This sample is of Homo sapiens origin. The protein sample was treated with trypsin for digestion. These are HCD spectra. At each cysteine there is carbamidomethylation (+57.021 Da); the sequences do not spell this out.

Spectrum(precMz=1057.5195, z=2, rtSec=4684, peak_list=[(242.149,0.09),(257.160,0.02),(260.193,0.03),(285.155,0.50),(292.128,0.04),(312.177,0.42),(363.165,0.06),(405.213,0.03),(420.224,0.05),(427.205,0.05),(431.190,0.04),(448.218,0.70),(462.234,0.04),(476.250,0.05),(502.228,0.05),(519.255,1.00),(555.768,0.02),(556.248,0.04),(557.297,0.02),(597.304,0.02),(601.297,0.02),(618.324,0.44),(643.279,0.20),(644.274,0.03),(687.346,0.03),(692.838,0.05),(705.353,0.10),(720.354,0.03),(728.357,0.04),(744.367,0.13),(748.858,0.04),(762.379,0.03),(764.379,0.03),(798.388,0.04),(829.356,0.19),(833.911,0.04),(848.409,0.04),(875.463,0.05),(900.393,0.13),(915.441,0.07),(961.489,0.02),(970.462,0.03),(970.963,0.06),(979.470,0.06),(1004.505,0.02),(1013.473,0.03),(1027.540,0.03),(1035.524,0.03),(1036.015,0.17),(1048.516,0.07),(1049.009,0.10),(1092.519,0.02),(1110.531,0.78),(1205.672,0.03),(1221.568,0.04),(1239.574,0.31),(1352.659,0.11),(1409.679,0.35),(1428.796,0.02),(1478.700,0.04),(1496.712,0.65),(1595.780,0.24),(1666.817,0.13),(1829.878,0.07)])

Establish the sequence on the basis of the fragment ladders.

The precursor, m/z 1057.5195 with charge state 2+, has neutral mass 2113.024 Da.

y series, read from the C-terminus, beginning at water plus a proton (19.018):
y2 312.177: +293.159 = a gap that may be H + R (this step gives no order)
y3 427.205: +115.028 = D
y4 556.248: +129.043 = E
y5 643.279: +87.031 = S
y6 829.356: +186.077 = W
y7 900.393: +71.037 = A
y8 1013.473: +113.080 = L/I
y9 1110.531: +97.058 = P
y10 1239.574: +129.043 = E
y11 1352.659: +113.085 = L/I
y12 1409.679: +57.020 = G
y13 1496.712: +87.033 = S
y14 1595.780: +99.068 = V
y15 1666.817: +71.037 = A
y16 1829.878: +163.061 = Y
From: last y ion; to: whole peptide (MH+); difference: 284.15 = a gap that may be Q + R (this step gives no order)

b ladder from the N-terminus, baseline proton = 1.007:
b2 285.155: +284.148 = a gap that may be Q + R (this step gives no order)
b3 448.218: +163.063 = Y
b4 519.255: +71.037 = A
b5 618.324: +99.069 = V
b6 705.353: +87.029 = S
b7 762.379: +57.026 = G
b8 875.463: +113.084 = L/I
b9 1004.505: +129.042 = E

From these steps alone: <284.148>YAVSGLEPLAWSED<293.159>. L is written for L/I.

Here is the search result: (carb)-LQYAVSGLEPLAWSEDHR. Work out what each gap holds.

- (carb)-LQ: calculated 284.148, observed 284.148
- HR: calculated 293.160, observed 293.159
The whole peptide comes to 2113.023 Da, against 2113.024 measured.

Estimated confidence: almost certain
Marked peaks: 257.160 (a2) | 285.155 (b2) | 292.128 (internal QY) | 312.177 (y2) | 363.165 (internal QYA) | 420.224 (a3) | 427.205 (y3) | 431.190 (b3-NH3) | 448.218 (b3) | 462.234 (internal QYAV) | 502.228 (b4-NH3) | 519.255 (b4) | 555.768 (y9++) | 556.248 (y4) | 601.297 (b5-NH3) | 618.324 (b5) | 643.279 (y5) | 687.346 (b6-H2O) | 705.353 (b6) | 744.367 (b7-H2O) | 748.858 (y13++) | 762.379 (b7) | 798.388 (y14++) | 829.356 (y6) | 833.911 (y15++) | 875.463 (b8) | 900.393 (y7) | 915.441 (y16++) | 970.462 (b17++) | 970.963 (y17-NH3++) | 979.470 (y17++) | 1004.505 (b9) | 1013.473 (y8) | 1048.516 (p-H2O++) | 1049.009 (p-NH3++) | 1092.519 (y9-H2O) | 1110.531 (y9) | 1221.568 (y10-H2O) | 1239.574 (y10) | 1352.659 (y11) | 1409.679 (y12) | 1478.700 (y13-H2O) | 1496.712 (y13) | 1595.780 (y14) | 1666.817 (y15) | 1829.878 (y16)